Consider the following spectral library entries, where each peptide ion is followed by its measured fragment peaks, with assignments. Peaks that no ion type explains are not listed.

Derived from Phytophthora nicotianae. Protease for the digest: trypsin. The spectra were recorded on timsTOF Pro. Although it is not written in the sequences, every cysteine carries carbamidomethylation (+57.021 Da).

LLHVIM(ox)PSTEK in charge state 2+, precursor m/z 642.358
364.236 <64> b3
435.310 <10> a4
463.307 <49> b4
561.289 <46> y5
576.396 <27> b5
610.357 <93> prec-CH4SO++
633.354 <25> prec-H2O++
708.326 <49> y6
723.423 <33> b6
757.415 <26> y7-CH4SO
821.410 <161> y7
856.485 <53> y8-CH4SO
907.505 <14> b8
920.481 <120> y8
993.547 <85> y9-CH4SO
1039.537 <13> y9-H2O
1057.545 <373> y9
1137.596 <11> b10
1170.623 <56> y10
1283.706 <999> prec
Confidence in the match: 0.99

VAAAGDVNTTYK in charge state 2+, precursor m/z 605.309
242.154 <49> b3
484.741 <60> y9++
512.269 <17> y4
555.779 <22> y11++
626.316 <156> y5
725.382 <100> y6
840.408 <188> y7
897.430 <848> y8
968.471 <799> y9
1039.509 <999> y10
1110.538 <205> y11
1209.607 <275> prec
Confidence in the match: 0.99

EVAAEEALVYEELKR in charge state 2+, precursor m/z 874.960
500.238 <13> b5
629.276 <30> b6
674.387 <17> y5
700.314 <28> b7
813.401 <27> b8
837.450 <74> y6
936.520 <43> y7
1049.597 <26> y8
1120.638 <33> y9
1249.693 <16> y10
1520.801 <69> y13
1748.914 <999> prec
Confidence in the match: 0.99